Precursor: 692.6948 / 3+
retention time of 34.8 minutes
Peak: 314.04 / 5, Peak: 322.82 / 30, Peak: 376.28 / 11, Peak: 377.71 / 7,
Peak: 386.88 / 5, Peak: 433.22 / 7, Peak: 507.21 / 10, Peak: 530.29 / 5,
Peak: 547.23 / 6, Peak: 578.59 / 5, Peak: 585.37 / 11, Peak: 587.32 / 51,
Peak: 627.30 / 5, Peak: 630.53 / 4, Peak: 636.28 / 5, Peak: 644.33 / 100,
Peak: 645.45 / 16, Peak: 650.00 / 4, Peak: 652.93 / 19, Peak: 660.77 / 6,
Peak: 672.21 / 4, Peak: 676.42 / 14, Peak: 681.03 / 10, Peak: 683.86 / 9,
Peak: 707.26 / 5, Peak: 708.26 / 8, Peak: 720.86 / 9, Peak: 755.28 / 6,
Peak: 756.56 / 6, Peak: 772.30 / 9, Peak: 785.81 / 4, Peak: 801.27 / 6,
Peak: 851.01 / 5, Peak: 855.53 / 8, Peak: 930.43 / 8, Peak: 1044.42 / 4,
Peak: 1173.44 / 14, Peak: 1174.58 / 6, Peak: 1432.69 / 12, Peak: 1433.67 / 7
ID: [TMT6plex]-EILSEENEMQPNGK[TMT6plex] (prob. 99%)
Modifications: a TMT 6/10/11-plex tag on the N-terminus and a TMT 6/10/11-plex tag on K14
Chemical formula: C82[13C]8H148N20[15N]2O31S
Theoretical neutral mass: 2075.0611 Da
Error: +0.7 ppm
Bond coverage: 11 of 13
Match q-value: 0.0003
Protein match: Long-chain-fatty-acid--CoA ligase 4 (ACSL4, O60488)
Protein's organism: Homo sapiens
Observed mass: 2075.063 Da
Ion assignments: 376.28 is y1 | 433.22 is y2 | 547.23 is y3 | 644.33 is y4 | 322.82 is y4 2+ | 772.30 is y5 | 386.88 is y5 2+ | 585.37 is b3 | 672.21 is b4 | 801.27 is b5 | 930.43 is b6 | 1044.42 is b7 | 1173.44 is b8 | 587.32 is b8 2+ | 652.93 is b9 2+ | 1432.69 is b10 | 530.29 is y3-NH3 | 627.30 is y4-NH3 | 755.28 is y5-NH3 | 645.45 is y4 13C | 1174.58 is b8 13C | 1433.67 is b10 13C

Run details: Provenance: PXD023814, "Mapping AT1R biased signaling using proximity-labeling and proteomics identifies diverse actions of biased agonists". Organism(s): Homo sapiens. The peptides come from proteins digested with trypsin. For these spectra the fragmentation method was CID. Expect fragment mass errors of up to 0.5 m/z.